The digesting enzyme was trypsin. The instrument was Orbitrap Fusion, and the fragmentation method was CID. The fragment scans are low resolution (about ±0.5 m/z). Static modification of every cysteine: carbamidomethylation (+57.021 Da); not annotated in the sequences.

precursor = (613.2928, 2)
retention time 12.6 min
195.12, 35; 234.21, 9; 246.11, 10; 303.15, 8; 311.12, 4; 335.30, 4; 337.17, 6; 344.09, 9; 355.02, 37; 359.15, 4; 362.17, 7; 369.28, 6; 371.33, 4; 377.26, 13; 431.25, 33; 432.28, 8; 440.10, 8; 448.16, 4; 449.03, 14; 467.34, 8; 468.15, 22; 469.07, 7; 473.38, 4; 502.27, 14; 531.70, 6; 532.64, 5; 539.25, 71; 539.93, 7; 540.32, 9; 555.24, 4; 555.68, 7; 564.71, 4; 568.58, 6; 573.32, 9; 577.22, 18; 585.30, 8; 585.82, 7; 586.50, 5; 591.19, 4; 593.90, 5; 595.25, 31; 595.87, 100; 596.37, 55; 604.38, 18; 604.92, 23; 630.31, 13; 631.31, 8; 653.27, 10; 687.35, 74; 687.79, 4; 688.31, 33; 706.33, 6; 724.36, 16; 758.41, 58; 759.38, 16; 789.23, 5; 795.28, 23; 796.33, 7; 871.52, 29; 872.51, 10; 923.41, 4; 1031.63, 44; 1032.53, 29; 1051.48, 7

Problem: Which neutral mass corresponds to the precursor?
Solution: M = (m/z − 1.00728) × 2 = 1224.571 Da.

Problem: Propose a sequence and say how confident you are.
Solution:
1) GHCLAGGAAGAQR (secure, 99%)

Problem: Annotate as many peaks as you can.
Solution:
y_8 687.35
b_5 539.25
y_9 758.41
b_6 596.37
y_11 1031.63
b_3 355.02
b_2 195.12
y_4 431.25
y_11 13C 1032.53
y_10 871.52
b_9 795.28
b_4 468.15
precursor-H2O^2 604.38
b_8 724.36
y_9 13C 759.38
y_5 502.27
y_7 630.31
b_7 653.27
y_10 13C 872.51
y_6 573.32
y_8^2 344.09
y_4 13C 432.28
y_2 303.15
b_12 1051.48
b_9 13C 796.33
b_4 13C 469.07
b_3-H2O 337.17
b_8-H2O 706.33
b_11 923.41

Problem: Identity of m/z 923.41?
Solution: It is b_11 at m/z 923.41: the first 11 residues (GHCLAGGAAGA), charge 1+.

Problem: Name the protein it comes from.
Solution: Plant heme peroxidase family profile domain-containing protein (AB1Y20_001053, A0AB34K9R8), residues 77 to 89.

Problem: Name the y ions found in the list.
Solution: y2, y4, y5, y6, y7, y8, y9, y10 and y11.

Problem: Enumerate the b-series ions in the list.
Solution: b2, b3, b4, b5, b6, b7, b8, b9, b11 and b12.